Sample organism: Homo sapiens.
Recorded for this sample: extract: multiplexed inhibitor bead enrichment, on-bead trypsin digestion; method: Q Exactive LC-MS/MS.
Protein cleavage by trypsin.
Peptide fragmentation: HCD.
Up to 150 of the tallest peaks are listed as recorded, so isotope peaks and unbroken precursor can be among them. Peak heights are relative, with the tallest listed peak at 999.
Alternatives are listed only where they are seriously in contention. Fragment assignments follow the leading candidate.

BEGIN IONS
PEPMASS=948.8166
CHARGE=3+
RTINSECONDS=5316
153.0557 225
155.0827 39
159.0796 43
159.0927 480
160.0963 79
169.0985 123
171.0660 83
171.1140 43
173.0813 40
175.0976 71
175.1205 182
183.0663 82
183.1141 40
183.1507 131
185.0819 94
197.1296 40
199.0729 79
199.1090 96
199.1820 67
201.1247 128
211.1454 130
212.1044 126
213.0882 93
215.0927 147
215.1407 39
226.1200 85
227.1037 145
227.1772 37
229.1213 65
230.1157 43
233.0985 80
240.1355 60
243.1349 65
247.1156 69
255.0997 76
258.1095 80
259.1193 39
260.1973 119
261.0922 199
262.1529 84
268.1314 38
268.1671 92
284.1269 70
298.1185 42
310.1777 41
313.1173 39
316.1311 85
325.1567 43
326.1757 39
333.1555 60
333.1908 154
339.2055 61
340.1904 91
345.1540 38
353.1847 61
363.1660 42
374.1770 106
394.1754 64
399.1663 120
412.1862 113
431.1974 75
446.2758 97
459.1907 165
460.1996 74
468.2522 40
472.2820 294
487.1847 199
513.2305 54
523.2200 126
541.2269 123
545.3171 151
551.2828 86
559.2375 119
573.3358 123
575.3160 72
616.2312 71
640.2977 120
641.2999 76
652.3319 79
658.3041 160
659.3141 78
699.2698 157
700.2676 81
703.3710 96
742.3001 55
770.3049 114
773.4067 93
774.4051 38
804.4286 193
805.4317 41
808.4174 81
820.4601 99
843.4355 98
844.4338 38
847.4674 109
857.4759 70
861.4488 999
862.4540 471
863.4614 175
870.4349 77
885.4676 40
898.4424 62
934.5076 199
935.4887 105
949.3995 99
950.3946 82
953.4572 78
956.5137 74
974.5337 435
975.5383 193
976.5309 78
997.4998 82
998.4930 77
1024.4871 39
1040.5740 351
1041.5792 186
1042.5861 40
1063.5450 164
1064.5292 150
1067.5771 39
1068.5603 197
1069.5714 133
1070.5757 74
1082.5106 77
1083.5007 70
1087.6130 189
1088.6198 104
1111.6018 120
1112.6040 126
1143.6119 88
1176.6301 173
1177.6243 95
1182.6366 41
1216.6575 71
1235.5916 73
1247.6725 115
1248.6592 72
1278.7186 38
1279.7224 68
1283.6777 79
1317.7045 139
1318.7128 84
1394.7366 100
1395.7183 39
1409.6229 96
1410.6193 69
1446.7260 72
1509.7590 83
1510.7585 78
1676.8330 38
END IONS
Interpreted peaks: {"175.1205": "y1", "262.1529": "y2", "333.1908": "y3", "446.2758": "y4", "575.3160": "y5", "703.3710": "y6", "804.4286": "y7", "861.4488": "y8", "974.5337": "y9", "1087.6130": "y10", "1216.6575": "y11", "1317.7045": "y12", "1446.7260": "y13", "1143.6119": "y22(2+)", "229.1213": "b2", "559.2375": "b6", "658.3041": "b7", "997.4998": "b10", "843.4355": "y8-H2O", "956.5137": "y9-H2O", "268.1314": "b3-H2O", "325.1567": "b4-H2O", "412.1862": "b5-H2O", "541.2269": "b6-H2O", "640.2977": "b7-H2O", "201.1247": "a2", "212.1044": "int ATG-H2O", "230.1157": "int ATG", "326.1757": "int EVP", "340.1904": "int PEI", "641.2999": "b7-H2O+i", "805.4317": "y7+i", "844.4338": "y8-H2O+i", "862.4540": "y8+i", "863.4614": "y8+2i", "975.5383": "y9+i", "1088.6198": "y10+i", "1318.7128": "y12+i"}
Top hit: EVGGSEVPEIATGTAETEILGTQEIASR - 99%
Formula: C119H198N32O48
Calculated monoisotopic mass: 2843.4036 Da
Precursor mass error: +8.6 ppm
Intensity explained: 34%
Bonds covered: 17 of 27
From protein: EH domain-binding protein 1-like protein 1 (EHBP1L1, Q8N3D4)
Protein positions: 800-827
Species: Homo sapiens